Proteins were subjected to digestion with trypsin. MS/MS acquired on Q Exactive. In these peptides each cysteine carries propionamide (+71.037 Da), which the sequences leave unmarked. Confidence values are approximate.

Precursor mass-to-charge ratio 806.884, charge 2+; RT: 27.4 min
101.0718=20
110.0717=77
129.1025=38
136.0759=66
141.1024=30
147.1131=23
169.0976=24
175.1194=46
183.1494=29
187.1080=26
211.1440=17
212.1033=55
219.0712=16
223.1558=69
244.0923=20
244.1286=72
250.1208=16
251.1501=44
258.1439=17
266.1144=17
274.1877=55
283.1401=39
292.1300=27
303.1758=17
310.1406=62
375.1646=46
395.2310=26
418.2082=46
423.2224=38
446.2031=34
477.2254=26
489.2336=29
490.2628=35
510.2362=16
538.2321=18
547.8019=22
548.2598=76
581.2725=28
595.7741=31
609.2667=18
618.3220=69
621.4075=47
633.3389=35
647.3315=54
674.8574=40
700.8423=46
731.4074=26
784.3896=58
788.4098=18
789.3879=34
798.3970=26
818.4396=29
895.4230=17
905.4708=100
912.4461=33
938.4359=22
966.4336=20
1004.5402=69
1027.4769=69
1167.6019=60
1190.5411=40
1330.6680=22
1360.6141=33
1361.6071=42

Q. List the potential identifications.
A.
- [-17.0265]-QTPLYDQHVACGAR | secure, 99%

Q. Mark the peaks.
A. 101.0718 = immonium Q, 110.0717 = immonium H, 136.0759 = immonium Y, 175.1194 = y1, 292.1300 = b3-H2O, 303.1758 = y3, 310.1406 = b3, 395.2310 = a4, 423.2224 = b4, 477.2254 = y4, 489.2336 = internal PLYD, 548.2598 = y5, 595.7741 = y10++, 647.3315 = y6, 700.8423 = y12++, 784.3896 = y7, 895.4230 = y8-NH3, 912.4461 = y8, 938.4359 = a8, 966.4336 = b8, 1027.4769 = y9, 1190.5411 = y10

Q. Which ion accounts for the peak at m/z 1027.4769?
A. The peak at m/z 1027.4769 is assigned to y9, which represents the last 9 residues (DQHVACGAR), charge 1+.

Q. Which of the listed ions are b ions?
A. b3, b4 and b8.